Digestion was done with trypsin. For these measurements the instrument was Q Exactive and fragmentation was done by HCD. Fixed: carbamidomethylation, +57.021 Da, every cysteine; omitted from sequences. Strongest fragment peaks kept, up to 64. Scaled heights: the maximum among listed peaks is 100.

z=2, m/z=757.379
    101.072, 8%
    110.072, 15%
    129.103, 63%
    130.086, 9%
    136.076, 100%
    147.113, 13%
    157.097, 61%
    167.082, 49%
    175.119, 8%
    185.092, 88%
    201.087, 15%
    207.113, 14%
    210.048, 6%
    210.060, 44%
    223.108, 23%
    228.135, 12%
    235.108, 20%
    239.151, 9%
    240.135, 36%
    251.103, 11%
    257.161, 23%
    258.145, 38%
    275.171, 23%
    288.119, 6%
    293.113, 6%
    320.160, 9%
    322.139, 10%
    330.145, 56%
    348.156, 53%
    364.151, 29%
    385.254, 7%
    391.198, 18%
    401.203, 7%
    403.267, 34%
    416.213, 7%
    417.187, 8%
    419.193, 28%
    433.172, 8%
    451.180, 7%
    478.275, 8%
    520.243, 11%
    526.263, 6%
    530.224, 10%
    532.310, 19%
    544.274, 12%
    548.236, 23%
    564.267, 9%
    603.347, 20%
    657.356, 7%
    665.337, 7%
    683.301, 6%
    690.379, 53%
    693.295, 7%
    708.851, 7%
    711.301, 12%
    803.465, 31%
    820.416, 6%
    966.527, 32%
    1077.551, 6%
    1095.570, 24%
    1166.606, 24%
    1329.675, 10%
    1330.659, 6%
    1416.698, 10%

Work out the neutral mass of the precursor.
(m/z − 1.00728) × 2 = 1512.743 Da.

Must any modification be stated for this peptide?
Modifications to report: none.

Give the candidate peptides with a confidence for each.
PSYAEYLSAEKQK
Conf.: 99%

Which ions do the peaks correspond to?
  147.11 y1 +K
  275.17 y2 +Q
  403.27 y3 +K
  532.31 y4 +E
  603.35 y5 +A
  690.38 y6 +S
  803.47 y7 +L
  966.53 y8 +Y
  1095.57 y9 +E
  1166.61 y10 +A
  1329.68 y11 +Y
  665.34 y11++
  1416.70 y12 +S
  708.85 y12++
  185.09 b2 +PS
  348.16 b3 +Y
  419.19 b4 +A
  548.24 b5 +E
  711.30 b6 +Y
  129.10 y1-H2O
  130.09 y1-NH3
  257.16 y2-H2O
  258.15 y2-NH3
  385.25 y3-H2O
  1077.55 y9-H2O
  167.08 b2-H2O
  330.15 b3-H2O
  530.22 b5-H2O
  693.30 b6-H2O
  157.10 a2
  320.16 a3
  391.20 a4
  520.24 a5
  683.30 a6
  201.09 internal-AE
  207.11 internal-YA-CO
  223.11 internal-SY-CO
  235.11 internal-YA
  251.10 internal-SY
  288.12 internal-SAE
  293.11 internal-EY
  322.14 internal-SYA
  364.15 internal-YAE
  401.20 internal-LSAE
  416.21 internal-SAEK
  451.18 internal-SYAE
  101.07 imm. Q
  136.08 imm. Y

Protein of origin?
Fructose-bisphosphate aldolase (A0A1I8GQU2), residues 2 to 14.

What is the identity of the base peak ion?
At m/z 136.076: imm. Y, corresponding to the immonium ion of tyrosine.